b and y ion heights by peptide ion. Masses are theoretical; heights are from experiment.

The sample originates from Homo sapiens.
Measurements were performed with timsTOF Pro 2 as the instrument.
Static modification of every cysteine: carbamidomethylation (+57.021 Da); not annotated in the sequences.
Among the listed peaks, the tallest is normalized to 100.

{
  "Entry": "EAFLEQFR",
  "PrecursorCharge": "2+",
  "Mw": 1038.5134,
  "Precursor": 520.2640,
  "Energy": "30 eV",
  "peaks": {"322.187": [7, "y2"],"348.155": [40, "b3"],"450.246": [100, "y3"],"579.289": [64, "y4"],"692.373": [70, "y5"],"839.441": [59, "y6"],"910.478": [21, "y7"]}
}

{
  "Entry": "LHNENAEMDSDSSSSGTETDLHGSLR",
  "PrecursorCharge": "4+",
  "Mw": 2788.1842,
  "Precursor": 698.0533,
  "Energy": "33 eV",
  "peaks": {"251.150": [35, "b2"],"288.203": [26, "y2"],"304.643": [27, "b5++"],"340.162": [7, "b6++"],"341.703": [36, "y6++"],"365.193": [23, "b3"],"375.235": [19, "y3"],"404.683": [43, "b7++"],"432.257": [37, "y4"],"449.741": [7, "y8++"],"494.236": [13, "b4"],"514.262": [16, "y9++"],"527.717": [56, "b9++"],"564.786": [21, "y10++"],"569.315": [25, "y5"],"571.233": [53, "b10++"],"593.297": [33, "y11++"],"608.279": [31, "b5"],"628.746": [23, "b11++"],"636.813": [91, "y12++"],"672.262": [28, "b12++"],"679.316": [33, "b6"],"680.329": [100, "y13++"],"682.399": [14, "y6"],"723.845": [38, "y14++"],"767.361": [33, "y15++"],"797.426": [26, "y7"],"808.358": [52, "b7"],"824.874": [26, "y16++"],"868.390": [31, "y17++"],"898.474": [19, "y8"],"925.904": [28, "y18++"],"939.399": [9, "b8"],"991.424": [26, "y19++"],"1027.517": [8, "y9"],"1054.403": [30, "b20++"],"1054.426": [25, "b9"],"1128.564": [21, "y10"]}
}

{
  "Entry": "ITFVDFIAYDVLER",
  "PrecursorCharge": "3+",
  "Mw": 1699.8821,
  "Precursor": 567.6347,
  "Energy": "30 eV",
  "peaks": {"304.162": [32, "y2"],"316.174": [14, "y5++"],"362.207": [36, "b3"],"397.706": [50, "y6++"],"417.246": [58, "y3"],"461.276": [20, "b4"],"516.314": [37, "y4"],"576.303": [47, "b5"],"631.341": [100, "y5"],"723.371": [65, "b6"],"794.404": [81, "y6"],"794.406": [80, "y13++"],"836.455": [22, "b7"],"865.441": [61, "y7"],"978.525": [7, "y8"],"1125.594": [22, "y9"],"1240.621": [8, "y10"]}
}

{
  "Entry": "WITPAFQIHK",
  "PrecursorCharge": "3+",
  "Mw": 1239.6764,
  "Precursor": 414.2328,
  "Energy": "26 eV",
  "peaks": {"284.172": [63, "y2"],"300.171": [74, "b2"],"397.256": [37, "y3"],"401.218": [29, "b3"],"420.740": [100, "y7++"],"471.264": [19, "y8++"],"672.383": [67, "y5"],"743.420": [54, "y6"],"840.473": [47, "y7"]}
}

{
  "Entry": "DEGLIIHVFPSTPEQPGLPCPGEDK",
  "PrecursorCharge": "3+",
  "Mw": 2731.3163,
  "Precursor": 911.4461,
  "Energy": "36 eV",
  "peaks": {"401.674": [97, "y7++"],"415.182": [56, "b4"],"535.253": [81, "y10++"],"545.257": [53, "y5"],"599.282": [77, "y11++"],"712.330": [100, "y13++"],"762.854": [67, "y14++"],"778.409": [62, "b7"],"802.340": [16, "y7"],"832.420": [52, "b15++"],"915.424": [36, "y8"],"1024.546": [17, "b9"],"1069.498": [73, "y10"],"1159.578": [86, "y21++"]}
}

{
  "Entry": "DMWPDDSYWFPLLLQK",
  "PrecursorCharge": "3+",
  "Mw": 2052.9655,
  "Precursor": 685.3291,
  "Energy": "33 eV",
  "peaks": {"356.242": [100, "y6++"],"433.154": [17, "b3"],"501.340": [32, "y4"],"614.424": [39, "y5"],"711.476": [29, "y6"],"858.545": [32, "y7"],"904.456": [29, "y14++"]}
}

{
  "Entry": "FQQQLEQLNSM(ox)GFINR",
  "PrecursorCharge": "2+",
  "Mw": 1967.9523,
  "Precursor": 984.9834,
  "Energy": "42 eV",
  "peaks": {"289.162": [87, "y2"],"402.246": [100, "y3"],"404.193": [76, "b3"],"532.251": [64, "b4"],"549.314": [91, "y4"],"606.336": [80, "y5"],"645.336": [82, "b5"],"753.371": [80, "y6"],"774.378": [89, "b6"],"840.403": [87, "y7"],"902.437": [60, "b7"],"954.446": [67, "y8"],"1015.521": [24, "b8"],"1067.530": [47, "y9"],"1195.589": [62, "y10"],"1324.631": [22, "y11"]}
}

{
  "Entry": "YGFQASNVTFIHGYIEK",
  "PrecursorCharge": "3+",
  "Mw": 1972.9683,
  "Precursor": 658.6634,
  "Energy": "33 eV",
  "peaks": {"221.092": [15, "b2"],"276.155": [51, "y2"],"305.166": [51, "y5++"],"368.160": [55, "b3"],"373.695": [78, "y6++"],"389.239": [100, "y3"],"430.237": [73, "y7++"],"496.219": [40, "b4"],"503.771": [59, "y8++"],"552.303": [68, "y4"],"554.295": [85, "y9++"],"567.256": [32, "b5"],"603.830": [68, "y10++"],"609.324": [65, "y5"],"654.288": [14, "b6"],"660.851": [42, "y11++"],"683.333": [12, "b12++"],"704.367": [59, "y12++"],"739.886": [93, "y13++"],"746.383": [67, "y6"],"768.331": [31, "b7"],"803.915": [52, "y14++"],"859.467": [34, "y7"],"867.400": [32, "b8"],"877.449": [46, "y15++"],"905.960": [60, "y16++"],"1006.536": [15, "y8"],"1107.583": [12, "y9"]}
}

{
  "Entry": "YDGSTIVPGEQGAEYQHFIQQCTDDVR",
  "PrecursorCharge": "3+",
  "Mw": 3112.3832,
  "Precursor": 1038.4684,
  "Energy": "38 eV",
  "peaks": {"279.098": [21, "b2"],"389.214": [36, "y3"],"423.151": [37, "b4"],"524.199": [56, "b5"],"637.283": [50, "b6"],"641.298": [9, "y10++"],"736.351": [100, "b7"],"855.389": [34, "y13++"],"893.378": [21, "y7"],"990.442": [36, "b18++"],"1046.984": [34, "b19++"],"1134.521": [24, "y9"],"1189.527": [56, "y20++"],"1239.061": [28, "y21++"],"1295.603": [22, "y22++"],"1346.127": [31, "y23++"]}
}

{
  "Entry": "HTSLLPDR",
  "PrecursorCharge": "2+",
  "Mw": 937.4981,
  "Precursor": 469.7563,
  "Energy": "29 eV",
  "peaks": {"239.114": [45, "b2"],"326.146": [33, "b3"],"387.199": [54, "y3"],"500.283": [25, "y4"],"613.367": [25, "y5"],"700.399": [100, "y6"],"764.394": [25, "b7"],"801.446": [29, "y7"]}
}

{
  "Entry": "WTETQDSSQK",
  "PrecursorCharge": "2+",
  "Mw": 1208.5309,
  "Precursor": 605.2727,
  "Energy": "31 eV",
  "peaks": {"275.171": [18, "y2"],"288.134": [21, "b2"],"362.203": [17, "y3"],"417.177": [22, "b3"],"449.235": [100, "y4"],"518.225": [37, "b4"],"564.262": [57, "y5"],"646.283": [25, "b5"],"692.321": [17, "y6"],"761.310": [15, "b6"],"793.369": [37, "y7"],"922.411": [25, "y8"],"1023.459": [63, "y9"]}
}

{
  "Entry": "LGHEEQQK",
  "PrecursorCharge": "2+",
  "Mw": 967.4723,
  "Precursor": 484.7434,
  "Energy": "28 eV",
  "peaks": {"275.171": [45, "y2"],"308.172": [14, "b3"],"403.230": [39, "y3"],"437.214": [57, "b4"],"532.273": [58, "y4"],"566.257": [49, "b5"],"661.315": [100, "y5"],"694.315": [60, "b6"],"798.374": [24, "y6"],"822.374": [11, "b7"],"855.396": [64, "y7"]}
}